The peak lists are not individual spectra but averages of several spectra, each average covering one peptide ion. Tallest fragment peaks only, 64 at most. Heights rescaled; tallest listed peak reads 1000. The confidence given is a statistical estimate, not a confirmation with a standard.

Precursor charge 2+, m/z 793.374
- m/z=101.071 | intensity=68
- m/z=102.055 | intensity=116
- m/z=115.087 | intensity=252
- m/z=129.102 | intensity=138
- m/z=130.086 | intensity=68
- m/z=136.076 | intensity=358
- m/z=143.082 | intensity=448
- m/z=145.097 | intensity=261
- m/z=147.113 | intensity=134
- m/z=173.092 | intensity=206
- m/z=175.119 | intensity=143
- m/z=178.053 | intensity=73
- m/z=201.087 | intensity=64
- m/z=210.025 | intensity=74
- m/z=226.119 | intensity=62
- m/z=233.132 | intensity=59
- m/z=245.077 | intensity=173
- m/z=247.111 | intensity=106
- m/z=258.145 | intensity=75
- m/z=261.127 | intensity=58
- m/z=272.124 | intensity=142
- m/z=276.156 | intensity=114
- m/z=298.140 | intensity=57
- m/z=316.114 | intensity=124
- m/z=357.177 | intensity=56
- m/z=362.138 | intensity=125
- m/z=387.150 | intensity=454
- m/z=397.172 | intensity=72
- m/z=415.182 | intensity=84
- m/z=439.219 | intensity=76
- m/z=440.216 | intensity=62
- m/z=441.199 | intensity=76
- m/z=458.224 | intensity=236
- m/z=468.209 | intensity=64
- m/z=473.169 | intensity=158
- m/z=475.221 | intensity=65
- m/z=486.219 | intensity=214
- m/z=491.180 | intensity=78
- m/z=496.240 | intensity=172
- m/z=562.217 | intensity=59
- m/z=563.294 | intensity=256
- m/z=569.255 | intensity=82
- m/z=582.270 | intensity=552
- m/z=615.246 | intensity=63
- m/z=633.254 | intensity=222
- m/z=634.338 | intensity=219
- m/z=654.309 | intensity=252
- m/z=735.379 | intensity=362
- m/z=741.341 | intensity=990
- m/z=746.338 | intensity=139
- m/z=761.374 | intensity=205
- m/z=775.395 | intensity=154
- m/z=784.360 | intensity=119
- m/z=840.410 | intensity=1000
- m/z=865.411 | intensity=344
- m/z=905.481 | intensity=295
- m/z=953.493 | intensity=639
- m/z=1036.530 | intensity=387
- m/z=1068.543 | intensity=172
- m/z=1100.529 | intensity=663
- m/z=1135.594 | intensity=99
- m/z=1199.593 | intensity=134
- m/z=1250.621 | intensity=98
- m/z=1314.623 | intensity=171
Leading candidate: AAEDVM(ox)IVSASGYEK [near certain]
Formula: C67H108N16O26S; Calculated monoisotopic mass: 1584.7341 Da; Intensity explained: 72%; Cleavages seen: 12 of 14; Residues whose order the peaks leave open: A10-S11
Identified fragments: 102.055 E immonium; 115.087 a2; 129.102 y1-H2O; 130.086 y1-NH3; 136.076 Y immonium; 143.082 b2; 147.113 y1; 173.092 int AE-CO; 201.087 int AE; 233.132 int M(ox)I-CO; 245.077 int ED; 247.111 int VM(ox); 258.145 y2-H2O; 261.127 int M(ox)I; 272.124 b3; 276.156 y2; 316.114 int AED; 362.138 int DVM(ox); 387.150 b4; 415.182 int AEDV; 439.219 y3; 458.224 a5; 468.209 b5-H2O; 475.221 int DVM(ox)I; 486.219 b5; 491.180 int EDVM(ox); 496.240 y4; 569.255 b6-CH4SO; 615.246 b6-H2O; 633.254 b6; 654.309 y6; 741.341 y7; 746.338 b7; 761.374 p-CH4SO++; 840.410 y8; 953.493 y9; 1036.530 y10-CH4SO; 1100.529 y10; 1135.594 y11-CH4SO; 1199.593 y11; 1250.621 y12-CH4SO; 1314.623 y12

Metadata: Sample: Escherichia coli. MS2 fragmentation method: HCD.